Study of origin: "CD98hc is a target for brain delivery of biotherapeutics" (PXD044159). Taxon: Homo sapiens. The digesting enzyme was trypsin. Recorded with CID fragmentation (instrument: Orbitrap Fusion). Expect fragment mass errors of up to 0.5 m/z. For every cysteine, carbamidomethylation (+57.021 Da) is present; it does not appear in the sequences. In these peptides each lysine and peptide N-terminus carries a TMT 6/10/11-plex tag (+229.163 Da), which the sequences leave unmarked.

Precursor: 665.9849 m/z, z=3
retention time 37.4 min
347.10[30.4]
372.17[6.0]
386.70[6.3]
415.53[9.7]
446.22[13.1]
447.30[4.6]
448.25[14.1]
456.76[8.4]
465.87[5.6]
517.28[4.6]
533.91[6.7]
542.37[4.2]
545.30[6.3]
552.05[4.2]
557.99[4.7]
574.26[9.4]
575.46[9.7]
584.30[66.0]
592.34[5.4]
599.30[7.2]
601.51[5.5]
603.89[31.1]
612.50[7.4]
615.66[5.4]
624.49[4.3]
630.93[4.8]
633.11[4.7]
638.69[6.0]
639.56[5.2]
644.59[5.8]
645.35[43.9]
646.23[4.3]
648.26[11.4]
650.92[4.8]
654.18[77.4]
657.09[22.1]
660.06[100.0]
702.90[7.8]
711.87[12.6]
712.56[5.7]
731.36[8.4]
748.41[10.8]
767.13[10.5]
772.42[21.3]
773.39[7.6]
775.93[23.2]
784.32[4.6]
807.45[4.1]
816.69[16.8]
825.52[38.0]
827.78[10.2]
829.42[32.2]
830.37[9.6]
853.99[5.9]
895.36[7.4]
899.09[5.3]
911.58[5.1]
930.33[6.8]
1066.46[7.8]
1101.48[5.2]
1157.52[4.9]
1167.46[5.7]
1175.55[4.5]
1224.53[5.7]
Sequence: GEQGFM[Oxidation]GNTGPTGAVGDR
Confidence in the match: firm
Other candidates: n/a
Modifications: oxidation on M6
Mass error: +0.5 ppm
Backbone bonds with an ion: 11 of 17
Source protein: Collagen alpha-2(IV) chain (COL4A2, P08572)
Organism: Homo sapiens
Observed mass: 1994.933 Da
Fragment annotation:
  347.10 y3
  446.22 y4
  517.28 y5
  574.26 y6
  772.42 y8
  386.70 y8++
  829.42 y9
  415.53 y9++
  465.87 y10++
  1101.48 y12
  748.41 b5
  895.36 b6
  448.25 b6++
  1066.46 b8
  1167.46 b9
  584.30 b9++
  1224.53 b10
  711.87 b12++
  775.93 b14++
  825.52 b15++
  853.99 b16++
  911.58 b17++
  456.76 y10-H2O++
  575.46 b9-H2O++
  603.89 b10-H2O++
  767.13 b14-H2O++
  731.36 b5-NH3 or b13-H2O++
  660.06 precursor-H2O+++
  447.30 y4 13C
  773.39 y8 13C
  830.37 y9 13C